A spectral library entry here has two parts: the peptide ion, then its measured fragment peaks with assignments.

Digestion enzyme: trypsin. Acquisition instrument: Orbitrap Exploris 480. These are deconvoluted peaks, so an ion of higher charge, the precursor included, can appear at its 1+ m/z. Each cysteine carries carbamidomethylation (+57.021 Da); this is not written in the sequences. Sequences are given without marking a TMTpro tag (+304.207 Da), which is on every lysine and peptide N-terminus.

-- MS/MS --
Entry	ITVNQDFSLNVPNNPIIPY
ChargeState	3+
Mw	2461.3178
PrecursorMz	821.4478
| peak_mz | norm. int. | Ion |
| :-: | :-: | :-: |
| 120.080 | 16 | imm. F |
| 136.075 | 5 | imm. Y |
| 183.149 | 8 | PI-CO internal |
| 211.144 | 8 | PI internal |
| 212.103 | 14 | PN internal |
| 214.118 | 4 | VN internal |
| 227.080 | 18 |  |
| 244.092 | 3 | QD internal |
| 279.133 | 100 | y2 |
| 298.150 | 5 |  |
| 305.214 | 3 | intact tag |
| 309.118 | 3 |  |
| 315.165 | 4 | TVN internal |
| 325.187 | 6 | NPI internal |
| 326.145 | 30 | PNN internal |
| 341.108 | 4 |  |
| 358.135 | 5 | NQD internal |
| 406.171 | 7 |  |
| 418.297 | 24 | b1 |
| 423.197 | 5 | PNNP internal |
| 451.319 | 9 |  |
| 479.760 | 5 |  |
| 488.275 | 4 |  |
| 488.775 | 6 |  |
| 508.286 | 8 |  |
| 519.255 | 6 |  |
| 519.345 | 22 | b2 |
| 536.280 | 13 | PNNPI internal |
| 596.318 | 6 |  |
| 605.323 | 4 |  |
| 618.413 | 29 | b3 |
| 732.456 | 14 | b4 |
| 860.513 | 10 | b5 |
| 975.539 | 23 | b6 |
| 1122.607 | 7 | b7 |
| 1191.628 | 6 | b8-H2O |
| 1209.637 | 9 | b8 |
| 1436.770 | 14 | b10 |
| 1535.825 | 5 |  |
| 1535.837 | 9 | b11 |
Probability: 0.99

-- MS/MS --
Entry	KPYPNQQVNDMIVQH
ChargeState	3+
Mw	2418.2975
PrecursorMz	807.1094
| peak_mz | norm. int. | Ion |
| :-: | :-: | :-: |
| 110.071 | 44 | imm. H |
| 156.076 | 71 | y1 |
| 199.274 | 3 |  |
| 221.103 | 4 |  |
| 227.082 | 28 |  |
| 230.077 | 4 | ND internal |
| 230.170 | 9 |  |
| 248.113 | 5 |  |
| 249.098 | 14 |  |
| 266.124 | 12 | y2-H2O |
| 267.108 | 30 | y2-NH3 |
| 284.134 | 7 | y2 |
| 305.213 | 9 | intact tag |
| 323.225 | 5 |  |
| 355.263 | 10 |  |
| 383.203 | 9 | y3 |
| 451.317 | 5 |  |
| 468.219 | 6 | PNQQ internal |
| 525.350 | 5 |  |
| 546.872 | 5 |  |
| 578.377 | 4 |  |
| 581.390 | 11 |  |
| 604.864 | 7 | b5(2+) |
| 613.378 | 3 |  |
| 655.399 | 3 |  |
| 709.517 | 3 | a1 |
| 737.514 | 58 | b1 |
| 819.441 | 3 |  |
| 954.999 | 3 |  |
| 969.635 | 9 | a3 |
| 997.629 | 64 | b3 |
| 1019.565 | 3 |  |
| 1057.474 | 4 |  |
| 1336.782 | 27 | b6 |
| 1436.843 | 7 | a7 |
| 1464.842 | 30 | b7 |
| 1563.908 | 17 | b8 |
| 1775.952 | 20 | b10-NH3 |
| 1792.977 | 100 | b10 |
| 1924.022 | 26 | b11 |
Probability: 0.99